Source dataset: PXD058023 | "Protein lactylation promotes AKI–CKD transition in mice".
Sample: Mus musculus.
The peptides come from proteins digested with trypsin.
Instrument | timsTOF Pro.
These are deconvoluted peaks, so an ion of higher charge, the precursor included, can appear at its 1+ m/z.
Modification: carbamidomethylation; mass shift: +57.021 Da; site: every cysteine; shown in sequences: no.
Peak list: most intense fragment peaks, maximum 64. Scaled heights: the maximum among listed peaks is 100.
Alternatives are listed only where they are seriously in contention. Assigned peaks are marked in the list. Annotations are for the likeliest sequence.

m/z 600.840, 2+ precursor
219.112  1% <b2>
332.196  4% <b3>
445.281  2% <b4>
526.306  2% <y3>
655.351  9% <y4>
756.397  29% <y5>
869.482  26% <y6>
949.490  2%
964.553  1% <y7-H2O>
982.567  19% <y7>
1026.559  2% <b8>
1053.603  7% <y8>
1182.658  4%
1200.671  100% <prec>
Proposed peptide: FAILTEK[+86.0368]HR (probable, 90%)
Calculated monoisotopic mass: 1199.6663 Da
Intensity explained: 98%
Protein match: Electron transfer flavoprotein-ubiquinone oxidoreductase, mitochondrial (Etfdh, Q921G7)
Order not shown by the fragments: K7-H8